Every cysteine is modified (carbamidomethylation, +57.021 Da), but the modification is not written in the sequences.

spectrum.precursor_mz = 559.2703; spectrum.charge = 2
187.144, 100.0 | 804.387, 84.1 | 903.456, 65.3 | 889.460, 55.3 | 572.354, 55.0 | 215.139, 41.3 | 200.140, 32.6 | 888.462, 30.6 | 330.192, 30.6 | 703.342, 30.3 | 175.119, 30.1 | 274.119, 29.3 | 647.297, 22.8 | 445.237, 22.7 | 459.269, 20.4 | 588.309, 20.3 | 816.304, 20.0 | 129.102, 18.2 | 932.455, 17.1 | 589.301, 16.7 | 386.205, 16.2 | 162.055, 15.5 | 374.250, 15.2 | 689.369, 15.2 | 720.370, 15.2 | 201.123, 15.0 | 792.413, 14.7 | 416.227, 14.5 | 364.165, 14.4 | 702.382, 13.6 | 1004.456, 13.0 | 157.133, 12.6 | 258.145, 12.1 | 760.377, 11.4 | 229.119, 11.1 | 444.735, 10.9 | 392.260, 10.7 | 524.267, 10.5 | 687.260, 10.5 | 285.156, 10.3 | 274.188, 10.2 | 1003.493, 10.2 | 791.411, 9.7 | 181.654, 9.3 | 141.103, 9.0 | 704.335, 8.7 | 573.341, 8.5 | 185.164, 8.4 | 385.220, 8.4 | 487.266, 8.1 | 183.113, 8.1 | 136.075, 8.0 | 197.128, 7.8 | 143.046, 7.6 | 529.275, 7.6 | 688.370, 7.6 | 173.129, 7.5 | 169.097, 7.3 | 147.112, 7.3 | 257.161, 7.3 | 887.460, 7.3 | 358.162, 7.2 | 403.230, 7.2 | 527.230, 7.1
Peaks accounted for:
ion	m/z
y1	175.119
y4	416.227
y5	487.266
y6	647.297
y7	760.377
y9	1004.456
b2	229.119
b3	358.162
a2	201.123
Peptide candidates:
1) IDELCAPGSR [90%]
Calculated monoisotopic mass: 1116.5234 Da | Precursor mass error: +2.4 ppm | Bond coverage: 7 of 9 | Organism: Mycobacterium tuberculosis | Order not shown by the fragments: P7-S9
Likely also present: TLVTDEAAAAR, 2+, precursor 559.30. Ions: b2 215.139, y5 459.269, y6 588.309, y7 703.342, y8 804.387, y9 903.456

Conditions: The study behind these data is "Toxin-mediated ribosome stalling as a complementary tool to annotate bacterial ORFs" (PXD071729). Source organism: Mycobacterium tuberculosis H37Rv. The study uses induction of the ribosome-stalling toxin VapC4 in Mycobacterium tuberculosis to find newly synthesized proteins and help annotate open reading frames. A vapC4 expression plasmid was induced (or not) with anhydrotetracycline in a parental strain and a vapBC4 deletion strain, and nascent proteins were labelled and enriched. Digest: trypsin. Instrument: Orbitrap Eclipse.